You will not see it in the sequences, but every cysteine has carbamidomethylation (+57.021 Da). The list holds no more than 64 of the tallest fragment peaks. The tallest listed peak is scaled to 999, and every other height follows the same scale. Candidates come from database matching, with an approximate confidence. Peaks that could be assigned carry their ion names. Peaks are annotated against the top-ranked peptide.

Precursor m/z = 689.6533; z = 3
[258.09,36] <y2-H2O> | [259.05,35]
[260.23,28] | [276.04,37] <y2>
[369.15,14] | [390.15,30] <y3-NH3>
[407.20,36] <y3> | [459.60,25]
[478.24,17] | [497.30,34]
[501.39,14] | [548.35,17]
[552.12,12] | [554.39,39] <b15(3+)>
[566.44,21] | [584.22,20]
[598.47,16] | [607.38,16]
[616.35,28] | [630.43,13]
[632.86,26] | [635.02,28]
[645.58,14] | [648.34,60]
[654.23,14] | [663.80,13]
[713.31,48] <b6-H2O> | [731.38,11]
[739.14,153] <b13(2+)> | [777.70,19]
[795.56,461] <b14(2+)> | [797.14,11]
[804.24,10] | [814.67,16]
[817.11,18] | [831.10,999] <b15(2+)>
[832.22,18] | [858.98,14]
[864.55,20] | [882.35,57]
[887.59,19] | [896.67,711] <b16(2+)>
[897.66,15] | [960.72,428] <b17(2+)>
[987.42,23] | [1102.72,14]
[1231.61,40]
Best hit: AYARRIADGEEEDIAMQE
Reliability: very strong
Not ruled out: none in contention
PTMs: none
Molecular formula: C85H135N25O33S
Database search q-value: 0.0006
Organism: Schizosaccharomyces pombe
Residues whose order the peaks leave open: A1-D13

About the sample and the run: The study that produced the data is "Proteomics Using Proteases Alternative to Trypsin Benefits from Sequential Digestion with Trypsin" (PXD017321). The sample derives from Schizosaccharomyces pombe OY26. Sample conditions: strain: oy26; material: whole cell lysate; extract: in-gel digest with GluC. Protease used: Glu-C. Instrument: LTQ Orbitrap Elite, CID. The fragment scans are low resolution (about ±0.5 m/z).